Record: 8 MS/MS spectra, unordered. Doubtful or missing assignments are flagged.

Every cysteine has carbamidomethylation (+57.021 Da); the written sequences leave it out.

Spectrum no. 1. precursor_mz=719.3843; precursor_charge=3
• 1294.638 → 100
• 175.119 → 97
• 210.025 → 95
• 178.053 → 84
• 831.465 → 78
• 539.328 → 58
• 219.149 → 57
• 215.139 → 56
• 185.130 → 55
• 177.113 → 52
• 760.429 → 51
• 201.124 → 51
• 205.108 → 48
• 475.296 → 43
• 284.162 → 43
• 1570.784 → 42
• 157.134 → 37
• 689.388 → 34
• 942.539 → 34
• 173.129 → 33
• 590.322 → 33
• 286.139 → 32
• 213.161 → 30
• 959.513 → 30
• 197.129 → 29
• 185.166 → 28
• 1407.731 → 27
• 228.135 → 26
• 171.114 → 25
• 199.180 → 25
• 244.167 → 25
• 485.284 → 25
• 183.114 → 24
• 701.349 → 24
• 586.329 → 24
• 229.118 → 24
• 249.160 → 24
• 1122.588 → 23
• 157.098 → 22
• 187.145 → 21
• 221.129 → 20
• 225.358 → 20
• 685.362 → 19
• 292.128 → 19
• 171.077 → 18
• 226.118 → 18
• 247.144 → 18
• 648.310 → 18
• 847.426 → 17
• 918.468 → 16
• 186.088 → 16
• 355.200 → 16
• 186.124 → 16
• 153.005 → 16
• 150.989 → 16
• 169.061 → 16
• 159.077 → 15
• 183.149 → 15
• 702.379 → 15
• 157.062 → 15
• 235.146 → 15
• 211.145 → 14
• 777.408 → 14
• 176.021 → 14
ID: LASTLVYLGDYQAAVDTARK selected as M+1 (confidence 99%)
Peak assignments: 157.134: a2, 185.130: b2, 244.167: a3, 286.139: LGD internal, 355.200: b4-H2O, 475.296: y4, 590.322: y5, 689.388: y6, 760.429: y7, 831.465: y8, 959.513: y9, 1122.588: y10, 1294.638: y12, 1407.731: y13, 1570.784: y14

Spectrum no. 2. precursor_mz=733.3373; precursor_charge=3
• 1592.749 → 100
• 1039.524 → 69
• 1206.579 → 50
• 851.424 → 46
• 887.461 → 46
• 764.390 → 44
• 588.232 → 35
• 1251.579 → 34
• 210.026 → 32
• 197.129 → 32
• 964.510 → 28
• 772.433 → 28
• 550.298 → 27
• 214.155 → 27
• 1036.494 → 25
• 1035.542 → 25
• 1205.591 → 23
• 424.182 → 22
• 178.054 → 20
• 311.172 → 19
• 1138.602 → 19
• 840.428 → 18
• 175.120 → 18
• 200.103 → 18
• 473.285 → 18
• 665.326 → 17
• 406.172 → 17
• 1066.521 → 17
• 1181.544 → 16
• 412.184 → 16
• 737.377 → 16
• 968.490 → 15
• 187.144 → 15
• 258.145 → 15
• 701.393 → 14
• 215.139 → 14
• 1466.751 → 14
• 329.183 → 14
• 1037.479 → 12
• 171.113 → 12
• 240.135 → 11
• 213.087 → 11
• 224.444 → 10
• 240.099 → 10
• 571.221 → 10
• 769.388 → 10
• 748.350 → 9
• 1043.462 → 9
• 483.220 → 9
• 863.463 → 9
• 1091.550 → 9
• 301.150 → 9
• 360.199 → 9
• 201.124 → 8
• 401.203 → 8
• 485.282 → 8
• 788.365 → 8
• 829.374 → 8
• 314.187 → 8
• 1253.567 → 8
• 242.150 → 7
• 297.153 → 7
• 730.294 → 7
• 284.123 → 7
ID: no confident match

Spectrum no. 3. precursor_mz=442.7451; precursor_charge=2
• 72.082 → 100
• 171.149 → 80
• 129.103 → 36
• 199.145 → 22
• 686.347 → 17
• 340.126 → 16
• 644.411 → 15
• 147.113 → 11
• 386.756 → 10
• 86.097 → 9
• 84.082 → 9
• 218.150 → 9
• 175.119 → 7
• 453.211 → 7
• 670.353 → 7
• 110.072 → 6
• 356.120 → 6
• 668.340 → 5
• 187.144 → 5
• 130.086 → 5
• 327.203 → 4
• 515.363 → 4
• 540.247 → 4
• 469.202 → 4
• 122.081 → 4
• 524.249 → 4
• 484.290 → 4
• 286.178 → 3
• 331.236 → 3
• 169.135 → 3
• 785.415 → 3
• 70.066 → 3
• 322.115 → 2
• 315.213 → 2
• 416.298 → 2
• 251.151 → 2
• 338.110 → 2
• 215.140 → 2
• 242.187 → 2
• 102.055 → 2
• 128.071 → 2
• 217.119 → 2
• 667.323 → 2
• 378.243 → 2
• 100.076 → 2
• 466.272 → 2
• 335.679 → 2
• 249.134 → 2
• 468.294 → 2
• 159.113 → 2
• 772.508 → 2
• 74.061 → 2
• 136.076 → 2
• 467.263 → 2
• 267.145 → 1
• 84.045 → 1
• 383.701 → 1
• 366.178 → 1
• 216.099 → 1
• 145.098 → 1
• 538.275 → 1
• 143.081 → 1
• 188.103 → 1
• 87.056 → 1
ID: VVSDH[Oxidation]IAK (confidence 75%); other (confidence 25%)
Peak assignments: 72.082: imm V, 84.082: imm K-NH3, 86.097: imm L/I, 110.072: imm H, 129.103: y1-H2O, 130.086: y1-NH3, 147.113: y1, 171.149: a2, 199.145: b2, 218.150: y2, 267.145: H[Oxidation]I internal, 286.178: b3, 331.236: y3, 338.110: SDH[Oxidation]-H2O internal, 356.120: SDH[Oxidation] internal, 453.211: DH[Oxidation]IA internal, 467.263: y4-NH3, 469.202: SDH[Oxidation]I internal, 484.290: y4, 668.340: y6-H2O, 686.347: y6, 785.415: y7

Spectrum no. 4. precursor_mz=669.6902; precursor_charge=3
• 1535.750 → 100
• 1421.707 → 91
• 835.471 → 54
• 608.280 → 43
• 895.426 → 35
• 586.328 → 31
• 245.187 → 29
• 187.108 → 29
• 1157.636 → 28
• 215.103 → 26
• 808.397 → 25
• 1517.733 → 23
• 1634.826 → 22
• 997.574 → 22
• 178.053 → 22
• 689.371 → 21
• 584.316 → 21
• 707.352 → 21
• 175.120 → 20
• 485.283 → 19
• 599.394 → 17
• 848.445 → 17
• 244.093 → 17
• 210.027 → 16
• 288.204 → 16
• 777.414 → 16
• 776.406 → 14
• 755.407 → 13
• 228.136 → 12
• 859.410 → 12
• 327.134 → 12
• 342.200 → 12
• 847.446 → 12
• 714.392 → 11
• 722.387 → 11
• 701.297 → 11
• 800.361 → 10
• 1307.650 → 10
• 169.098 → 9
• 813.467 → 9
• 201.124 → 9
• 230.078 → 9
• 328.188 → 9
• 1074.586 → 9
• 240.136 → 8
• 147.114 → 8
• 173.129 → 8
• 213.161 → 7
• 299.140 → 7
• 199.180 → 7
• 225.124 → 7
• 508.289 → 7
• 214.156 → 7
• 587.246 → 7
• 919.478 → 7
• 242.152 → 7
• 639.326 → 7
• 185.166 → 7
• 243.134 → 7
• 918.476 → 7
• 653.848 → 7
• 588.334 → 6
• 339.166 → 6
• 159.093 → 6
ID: DVIKEHLPAATMDNVQIL (confidence 99%)
Peak assignments: 169.098: PA internal, 185.166: VI-CO internal, 187.108: a2, 213.161: VI internal, 214.156: QI-CO internal, 215.103: b2, 228.136: VQ internal, 230.078: DN internal, 240.136: PAA internal, 242.152: QI internal, 245.187: y2, 328.188: b3, 508.289: IKEH internal, 588.334: b11++, 653.848: b12++, 722.387: b6, 776.406: y14++, 835.471: b7, 1074.586: b10, 1157.636: b11-H2O, 1421.707: b13, 1517.733: b14-H2O, 1535.750: b14, 1634.826: b15

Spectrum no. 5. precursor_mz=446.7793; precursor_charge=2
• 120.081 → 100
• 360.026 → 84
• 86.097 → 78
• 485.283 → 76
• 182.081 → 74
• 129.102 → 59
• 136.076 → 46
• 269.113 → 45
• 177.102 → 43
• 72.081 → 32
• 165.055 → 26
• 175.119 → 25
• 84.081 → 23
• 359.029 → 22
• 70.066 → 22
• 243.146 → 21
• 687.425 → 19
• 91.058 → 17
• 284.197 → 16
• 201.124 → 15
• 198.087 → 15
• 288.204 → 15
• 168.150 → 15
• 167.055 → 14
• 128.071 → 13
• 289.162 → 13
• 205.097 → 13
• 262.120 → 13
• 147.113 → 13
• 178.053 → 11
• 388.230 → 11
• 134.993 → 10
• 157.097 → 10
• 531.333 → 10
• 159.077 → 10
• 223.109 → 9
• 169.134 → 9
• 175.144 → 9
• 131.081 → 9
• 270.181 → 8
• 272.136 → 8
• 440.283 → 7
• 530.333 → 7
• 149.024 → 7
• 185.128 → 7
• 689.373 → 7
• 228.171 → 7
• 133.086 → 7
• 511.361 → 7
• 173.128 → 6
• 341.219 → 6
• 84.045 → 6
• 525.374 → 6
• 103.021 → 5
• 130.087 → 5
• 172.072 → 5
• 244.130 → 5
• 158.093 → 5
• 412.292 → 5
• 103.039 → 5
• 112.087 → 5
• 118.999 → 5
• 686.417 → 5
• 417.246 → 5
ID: VKLAVLSY (confidence 80%); other (confidence 20%)
Peak assignments: 72.081: imm V, 84.081: imm K-NH3, 86.097: imm L/I, 136.076: imm Y, 182.081: y1, 228.171: b2, 269.113: y2, 284.197: LAV internal, 412.292: b4, 511.361: b5

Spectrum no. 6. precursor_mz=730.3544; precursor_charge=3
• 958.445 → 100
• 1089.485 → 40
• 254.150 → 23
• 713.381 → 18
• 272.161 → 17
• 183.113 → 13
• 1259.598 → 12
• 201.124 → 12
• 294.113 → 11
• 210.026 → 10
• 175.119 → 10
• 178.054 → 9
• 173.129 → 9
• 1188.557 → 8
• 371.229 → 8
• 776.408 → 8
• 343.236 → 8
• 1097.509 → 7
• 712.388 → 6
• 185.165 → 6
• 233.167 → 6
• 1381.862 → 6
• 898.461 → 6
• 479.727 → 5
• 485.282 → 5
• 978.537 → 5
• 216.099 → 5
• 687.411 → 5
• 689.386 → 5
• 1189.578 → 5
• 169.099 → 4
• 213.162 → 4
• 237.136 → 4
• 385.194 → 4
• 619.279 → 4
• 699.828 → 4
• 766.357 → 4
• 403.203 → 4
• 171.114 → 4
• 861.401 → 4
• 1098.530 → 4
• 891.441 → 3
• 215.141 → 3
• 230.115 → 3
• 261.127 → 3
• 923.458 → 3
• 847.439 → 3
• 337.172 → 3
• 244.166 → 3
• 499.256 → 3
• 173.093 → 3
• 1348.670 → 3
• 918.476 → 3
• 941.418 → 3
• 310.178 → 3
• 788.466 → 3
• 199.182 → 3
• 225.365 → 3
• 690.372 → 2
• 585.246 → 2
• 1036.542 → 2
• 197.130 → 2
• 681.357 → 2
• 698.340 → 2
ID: VHGKGEDSLLCSDLVNGLM[Oxidation]Q selected as M+1 (confidence 60%); other (confidence 40%)
Peak assignments: 230.115: y2-CH4SO, 237.136: b2, 294.113: y2, 699.828: b13++, 891.441: b17++, 923.458: b9, 1036.542: b10

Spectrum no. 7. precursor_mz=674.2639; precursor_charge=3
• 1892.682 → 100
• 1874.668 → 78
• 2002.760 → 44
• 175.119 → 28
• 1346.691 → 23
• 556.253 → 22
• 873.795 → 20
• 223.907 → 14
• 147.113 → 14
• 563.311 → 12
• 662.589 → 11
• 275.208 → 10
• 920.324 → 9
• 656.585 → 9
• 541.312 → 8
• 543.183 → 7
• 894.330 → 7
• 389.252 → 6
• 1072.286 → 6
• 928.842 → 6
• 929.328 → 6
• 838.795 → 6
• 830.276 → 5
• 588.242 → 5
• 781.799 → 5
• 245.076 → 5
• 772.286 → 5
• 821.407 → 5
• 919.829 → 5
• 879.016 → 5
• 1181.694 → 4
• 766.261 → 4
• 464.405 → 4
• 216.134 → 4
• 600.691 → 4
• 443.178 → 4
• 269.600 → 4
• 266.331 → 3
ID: KSEDAEEEEDEESSNKK with a calcium ion in place of two protons (+37.947 Da) (unlocalised) (confidence 90%)
Peak assignments: 147.113: y1, 216.134: b2, 245.076: ED internal, 275.208: y2, 389.252: y3, 543.183: b9++, 563.311: y5, 600.691: b10++, 821.407: y7, 838.795: y14++, 873.795: b15++, 894.330: y15-H2O++, 928.842: b16-H2O++, 929.328: b16-NH3++, 1874.668: b16, 1892.682: y16

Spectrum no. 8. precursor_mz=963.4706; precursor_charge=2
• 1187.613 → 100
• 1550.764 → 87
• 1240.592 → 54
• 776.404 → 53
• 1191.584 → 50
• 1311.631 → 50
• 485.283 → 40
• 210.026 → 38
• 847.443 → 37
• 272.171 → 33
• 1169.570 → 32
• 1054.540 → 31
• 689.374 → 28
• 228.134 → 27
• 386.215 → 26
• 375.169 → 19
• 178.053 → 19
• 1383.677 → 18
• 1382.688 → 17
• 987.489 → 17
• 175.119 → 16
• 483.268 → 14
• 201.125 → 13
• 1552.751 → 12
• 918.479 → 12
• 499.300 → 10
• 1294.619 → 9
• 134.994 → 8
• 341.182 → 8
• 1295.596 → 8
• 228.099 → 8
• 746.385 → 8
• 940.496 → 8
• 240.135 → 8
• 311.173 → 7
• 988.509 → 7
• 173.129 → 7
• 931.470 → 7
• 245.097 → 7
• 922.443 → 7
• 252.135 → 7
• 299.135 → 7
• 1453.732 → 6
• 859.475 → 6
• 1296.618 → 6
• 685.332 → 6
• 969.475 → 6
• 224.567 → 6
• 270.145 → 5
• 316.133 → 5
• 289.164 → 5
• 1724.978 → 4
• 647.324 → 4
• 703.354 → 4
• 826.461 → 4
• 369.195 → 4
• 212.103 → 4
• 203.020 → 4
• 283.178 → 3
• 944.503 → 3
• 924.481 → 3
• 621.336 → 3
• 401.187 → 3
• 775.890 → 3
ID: LNM[Oxidation]PAAAADNNNNVINPR selected as M+1 (confidence 99%)
Peak assignments: 175.119: y1, 212.103: NP internal, 228.134: b2, 240.135: PAA internal, 245.097: M[Oxidation]P internal, 272.171: y2, 311.173: b3-CH4SO, 316.133: M[Oxidation]PA internal, 369.195: y3-NH3, 375.169: b3, 386.215: y3, 499.300: y4, 621.336: b7-CH4SO, 647.324: y12-H2O++, 685.332: b7, 775.890: y15++, 826.461: y7, 940.496: y8, 1054.540: y9, 1169.570: y10, 1240.592: y11, 1294.619: y12-NH3, 1311.631: y12, 1382.688: y13, 1453.732: y14, 1550.764: y15

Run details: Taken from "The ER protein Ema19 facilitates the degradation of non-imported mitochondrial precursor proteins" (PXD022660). Organisms in this study: Chlamydomonas reinhardtii and Saccharomyces cerevisiae. The enzyme used for digestion was trypsin. Data acquired on Q Exactive HF. The peak lists were processed by MaxQuant, which moves fragments of known charge to their 1+ m/z.